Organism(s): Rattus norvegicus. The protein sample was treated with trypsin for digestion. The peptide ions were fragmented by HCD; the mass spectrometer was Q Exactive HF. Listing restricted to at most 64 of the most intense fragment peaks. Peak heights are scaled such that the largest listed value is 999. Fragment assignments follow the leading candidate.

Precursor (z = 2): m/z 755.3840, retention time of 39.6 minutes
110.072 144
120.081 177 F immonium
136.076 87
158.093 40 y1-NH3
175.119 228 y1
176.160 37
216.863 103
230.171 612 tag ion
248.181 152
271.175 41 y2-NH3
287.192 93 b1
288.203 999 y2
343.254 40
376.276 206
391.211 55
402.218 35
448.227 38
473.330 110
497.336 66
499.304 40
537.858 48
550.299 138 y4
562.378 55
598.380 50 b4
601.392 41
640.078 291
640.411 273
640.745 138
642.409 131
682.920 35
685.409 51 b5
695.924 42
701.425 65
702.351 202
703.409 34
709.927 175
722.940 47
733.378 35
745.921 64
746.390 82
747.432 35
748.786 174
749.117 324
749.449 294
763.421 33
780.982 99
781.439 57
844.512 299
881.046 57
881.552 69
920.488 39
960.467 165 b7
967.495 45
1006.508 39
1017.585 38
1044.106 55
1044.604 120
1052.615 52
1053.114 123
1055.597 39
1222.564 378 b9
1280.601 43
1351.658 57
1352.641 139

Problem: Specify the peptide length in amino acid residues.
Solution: Length: 11 residues.

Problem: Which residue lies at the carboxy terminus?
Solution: Arginine (R)

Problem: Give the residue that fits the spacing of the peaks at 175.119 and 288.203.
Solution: The match is leucine or isoleucine (L/I): gap 113.084, residue mass 113.084.

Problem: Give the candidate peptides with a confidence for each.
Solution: (tmt)-GPITSC(cam)DFDLR
Probability: 99%
Runners-up: nothing close

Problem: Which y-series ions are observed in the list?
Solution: y1, y2 and y4.

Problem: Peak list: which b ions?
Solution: b1, b4, b5, b7 and b9.